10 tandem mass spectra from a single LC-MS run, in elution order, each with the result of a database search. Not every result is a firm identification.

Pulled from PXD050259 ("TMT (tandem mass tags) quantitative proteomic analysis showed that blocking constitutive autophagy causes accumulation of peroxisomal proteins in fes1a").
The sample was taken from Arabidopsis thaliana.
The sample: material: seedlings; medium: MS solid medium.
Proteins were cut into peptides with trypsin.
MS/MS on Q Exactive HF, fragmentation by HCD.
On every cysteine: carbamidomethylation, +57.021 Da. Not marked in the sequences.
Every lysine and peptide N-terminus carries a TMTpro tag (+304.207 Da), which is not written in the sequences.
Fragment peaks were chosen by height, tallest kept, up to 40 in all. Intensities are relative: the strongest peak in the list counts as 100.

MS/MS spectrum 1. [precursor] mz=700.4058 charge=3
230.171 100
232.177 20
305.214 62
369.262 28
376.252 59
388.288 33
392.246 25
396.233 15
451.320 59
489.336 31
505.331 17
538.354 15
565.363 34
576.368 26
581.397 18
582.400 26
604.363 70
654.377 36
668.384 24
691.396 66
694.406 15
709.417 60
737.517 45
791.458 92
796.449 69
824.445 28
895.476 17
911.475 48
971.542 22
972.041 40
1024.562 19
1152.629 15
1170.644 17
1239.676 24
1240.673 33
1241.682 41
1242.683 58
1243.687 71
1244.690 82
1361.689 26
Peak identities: {"451.320": "y1 +K", "565.363": "y2 +N", "694.406": "y3 +E", "791.458": "y4 +P", "396.233": "y4++", "1361.689": "y10", "737.517": "b1 +K", "369.262": "b1++", "654.377": "b7++", "824.445": "b10++ +PEN", "305.214": "tag ion"}
Top hit: KPESAGEPENK selected as M+1 (prob. 80%); another sequence or form (prob. 20%)

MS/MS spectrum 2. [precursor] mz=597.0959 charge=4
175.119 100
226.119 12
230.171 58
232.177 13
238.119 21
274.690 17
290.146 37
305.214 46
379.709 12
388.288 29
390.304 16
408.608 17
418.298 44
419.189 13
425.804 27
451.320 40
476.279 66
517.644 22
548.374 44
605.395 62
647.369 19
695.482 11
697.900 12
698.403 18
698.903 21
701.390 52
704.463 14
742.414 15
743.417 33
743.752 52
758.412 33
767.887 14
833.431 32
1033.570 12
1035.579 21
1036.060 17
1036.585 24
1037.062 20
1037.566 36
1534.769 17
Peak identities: {"175.119": "y1 +R", "290.146": "y2 +D", "419.189": "y3 +E", "1534.769": "y10", "767.887": "y10++", "418.298": "b1 +L", "425.804": "b2++ +K", "390.304": "a1", "305.214": "tag ion"}
Top hit: LKPQEEKAEEDR selected as M+1 (prob. 80%); another sequence or form (prob. 20%)

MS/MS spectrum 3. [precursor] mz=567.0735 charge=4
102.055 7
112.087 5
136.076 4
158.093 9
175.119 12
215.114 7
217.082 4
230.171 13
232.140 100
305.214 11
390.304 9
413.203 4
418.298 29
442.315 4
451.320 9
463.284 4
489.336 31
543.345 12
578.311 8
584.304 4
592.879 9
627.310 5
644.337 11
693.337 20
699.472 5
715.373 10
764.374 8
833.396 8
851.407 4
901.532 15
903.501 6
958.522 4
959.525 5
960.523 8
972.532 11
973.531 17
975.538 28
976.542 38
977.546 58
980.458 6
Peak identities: {"451.320": "y1 +K", "442.315": "y2++ +K", "543.345": "y4++ +SD", "592.879": "y5++ +V", "463.284": "b2 +SA", "578.311": "b3 +D", "693.337": "b4 +D", "764.374": "b5 +A", "851.407": "b6 +S", "980.458": "b7 +E", "833.396": "b6-H2O", "102.055": "imm(E)", "305.214": "tag ion"}
Top hit: SADDASEVVSDKK selected as M+2 (prob. 99%)
Formula: C78[13C]21H166N18[15N]6O34
Calculated mass: 2262.2525 Da
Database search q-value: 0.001
Residues whose order the peaks leave open: S1-A2, S10-D11

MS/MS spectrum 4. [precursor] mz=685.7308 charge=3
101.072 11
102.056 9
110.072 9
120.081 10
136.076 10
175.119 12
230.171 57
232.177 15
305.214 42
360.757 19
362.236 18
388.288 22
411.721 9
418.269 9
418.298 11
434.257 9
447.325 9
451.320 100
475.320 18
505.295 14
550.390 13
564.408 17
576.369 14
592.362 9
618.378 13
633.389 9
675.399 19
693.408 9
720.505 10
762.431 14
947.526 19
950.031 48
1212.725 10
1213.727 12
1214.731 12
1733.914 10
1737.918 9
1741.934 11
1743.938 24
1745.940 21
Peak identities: {"451.320": "y1 +K", "564.408": "y2 +L", "720.505": "y3 +R", "360.757": "y3++", "418.269": "y4++ +D", "362.236": "b1 +G", "475.320": "b2 +I", "576.369": "b3 +T", "633.389": "b4 +G", "762.431": "b5 +E", "447.325": "a2", "101.072": "imm(Q)", "102.056": "imm(E)", "305.214": "tag ion"}
Top hit: GITGEQSLEDRLK selected as M+1 (prob. 99%)
Formula: C76[13C]14H154N20[15N]4O29
Calculated mass: 2053.1665 Da
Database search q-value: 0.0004
Residues whose order the peaks leave open: Q6-E9

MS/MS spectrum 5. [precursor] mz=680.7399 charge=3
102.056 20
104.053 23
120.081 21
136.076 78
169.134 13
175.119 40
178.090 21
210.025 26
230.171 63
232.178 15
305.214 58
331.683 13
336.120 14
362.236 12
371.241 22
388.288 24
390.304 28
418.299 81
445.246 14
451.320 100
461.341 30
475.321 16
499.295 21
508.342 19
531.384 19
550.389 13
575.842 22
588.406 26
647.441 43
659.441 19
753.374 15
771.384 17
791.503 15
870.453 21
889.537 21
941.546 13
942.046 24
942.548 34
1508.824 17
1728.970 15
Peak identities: {"175.119": "y1 +R", "575.842": "y7++", "1508.824": "y11", "418.299": "b1 +L", "531.384": "b2 +I", "588.406": "b3 +G", "889.537": "b6 +SVD", "390.304": "a1", "102.056": "imm(E)", "305.214": "tag ion"}
Top hit: LIGSVDVEESVKR selected as M+1 (prob. 70%); another sequence or form (prob. 30%)

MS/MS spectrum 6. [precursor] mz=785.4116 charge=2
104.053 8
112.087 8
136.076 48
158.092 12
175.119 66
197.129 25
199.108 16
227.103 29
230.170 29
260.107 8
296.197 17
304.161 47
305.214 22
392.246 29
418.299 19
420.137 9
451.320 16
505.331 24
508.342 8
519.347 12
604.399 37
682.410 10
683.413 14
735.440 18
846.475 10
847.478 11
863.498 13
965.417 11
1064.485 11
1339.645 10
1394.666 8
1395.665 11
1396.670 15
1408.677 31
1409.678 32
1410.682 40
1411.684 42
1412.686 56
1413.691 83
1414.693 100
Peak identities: {"175.119": "y1 +R", "304.161": "y2 +E", "965.417": "y7", "1064.485": "y8 +V", "392.246": "b1 +S", "505.331": "b2 +I", "604.399": "b3 +V", "735.440": "b4 +M", "863.498": "b5 +Q", "158.092": "y1-NH3", "846.475": "b5-NH3", "420.137": "int. MQC", "104.053": "imm(M)", "112.087": "imm(R-NH3)", "305.214": "tag ion", "847.478": "b5-NH3 13C"}
Top hit: SIVMQCLEER selected as M+1 (prob. 99%)
Formula: C59[13C]7H114N16[15N]2O21S2
Calculated mass: 1567.8023 Da
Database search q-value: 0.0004
Residues whose order the peaks leave open: C6-E8

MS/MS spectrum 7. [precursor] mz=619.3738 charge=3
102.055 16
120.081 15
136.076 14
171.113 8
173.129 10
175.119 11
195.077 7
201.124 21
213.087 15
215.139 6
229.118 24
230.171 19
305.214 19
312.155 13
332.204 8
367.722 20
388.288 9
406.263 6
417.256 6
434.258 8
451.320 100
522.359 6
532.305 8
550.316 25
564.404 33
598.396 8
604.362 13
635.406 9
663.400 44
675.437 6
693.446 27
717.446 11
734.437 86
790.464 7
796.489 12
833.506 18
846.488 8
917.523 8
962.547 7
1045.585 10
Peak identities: {"451.320": "y1 +K", "564.404": "y2 +L", "693.446": "y3 +E", "406.263": "b1 +T", "550.316": "b3 +GS", "663.400": "b4 +I", "734.437": "b5 +A", "833.506": "b6 +V", "962.547": "b7 +E", "675.437": "y3-H2O", "532.305": "b3-H2O", "1045.585": "b8-H2O", "635.406": "a4", "171.113": "int. AV", "173.129": "int. SI-CO", "201.124": "int. SI", "229.118": "int. VE", "102.055": "imm(E)", "305.214": "tag ion"}
Top hit: TGSIAVETVELK selected as M+1 (prob. 99%)
Formula: C70[13C]14H145N15[15N]4O26
Calculated mass: 1854.0959 Da
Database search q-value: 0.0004
Residues whose order the peaks leave open: G2-S3, T8-V9

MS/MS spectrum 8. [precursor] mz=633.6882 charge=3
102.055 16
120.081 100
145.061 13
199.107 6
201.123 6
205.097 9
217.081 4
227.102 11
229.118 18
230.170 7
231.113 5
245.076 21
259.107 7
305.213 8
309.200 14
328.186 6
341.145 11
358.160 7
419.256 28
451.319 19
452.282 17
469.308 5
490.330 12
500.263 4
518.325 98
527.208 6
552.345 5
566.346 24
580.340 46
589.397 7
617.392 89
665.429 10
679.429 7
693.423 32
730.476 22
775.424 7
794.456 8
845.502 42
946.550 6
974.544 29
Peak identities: {"451.319": "y1 +K", "566.346": "y2 +D", "679.429": "y3 +L", "794.456": "y4 +D", "452.282": "b1 +F", "580.340": "b2 +Q", "693.423": "b3 +L", "552.345": "a2", "665.429": "a3", "341.145": "int. PEN", "527.208": "int. PENAD", "102.055": "imm(E)", "120.081": "imm(F)", "305.213": "tag ion"}
Top hit: FQLPENADLDK selected as M+1 (prob. 90%); FQLPEN(deam)ADLDK (prob. 5%)
Formula: C73[13C]14H138N16[15N]4O26
Calculated mass: 1897.0442 Da
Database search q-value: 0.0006
Residues whose order the peaks leave open: P4-A7

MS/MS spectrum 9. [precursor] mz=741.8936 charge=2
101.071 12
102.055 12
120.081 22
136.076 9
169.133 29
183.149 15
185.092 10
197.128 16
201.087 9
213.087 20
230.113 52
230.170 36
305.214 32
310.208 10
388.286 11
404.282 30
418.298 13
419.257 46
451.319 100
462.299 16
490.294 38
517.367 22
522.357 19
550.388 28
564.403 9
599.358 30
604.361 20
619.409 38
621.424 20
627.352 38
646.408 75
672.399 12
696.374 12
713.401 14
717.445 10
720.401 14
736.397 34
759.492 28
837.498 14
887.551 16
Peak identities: {"230.113": "y2 +PN", "418.298": "b1 +I", "604.361": "b3 +GE", "717.445": "b4 +I", "213.087": "y2-NH3", "102.055": "imm(E)", "120.081": "imm(F)", "305.214": "tag ion"}
Top hit: IGEITSGGFSPN (prob. 60%); another sequence or form (prob. 40%)

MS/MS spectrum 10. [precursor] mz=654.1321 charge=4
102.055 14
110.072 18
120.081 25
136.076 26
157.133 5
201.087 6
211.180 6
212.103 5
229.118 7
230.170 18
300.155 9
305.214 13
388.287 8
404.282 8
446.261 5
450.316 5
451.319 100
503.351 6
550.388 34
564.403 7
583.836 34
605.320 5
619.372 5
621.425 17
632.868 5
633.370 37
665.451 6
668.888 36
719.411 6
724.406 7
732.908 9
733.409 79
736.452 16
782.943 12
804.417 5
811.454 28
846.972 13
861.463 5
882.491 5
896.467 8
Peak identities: {"451.319": "y1 +K", "550.388": "y2 +V", "621.425": "y3 +A", "736.452": "y4 +D", "583.836": "b5++", "633.370": "b6++ +V", "668.888": "b7++ +A", "733.409": "b8++ +E", "782.943": "b9++ +V", "811.454": "b10++ +G", "846.972": "b11++ +A", "882.491": "b12++ +A", "724.406": "b8-H2O++", "201.087": "int. AE", "229.118": "int. EV", "300.155": "int. EVA", "102.055": "imm(E)", "305.214": "tag ion"}
Top hit: KENGEVAEVGAALDAVK selected as M+1 (prob. 99%)
Formula: C96[13C]21H197N23[15N]6O36
Calculated mass: 2611.5003 Da
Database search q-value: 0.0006
Residues whose order the peaks leave open: K1-E5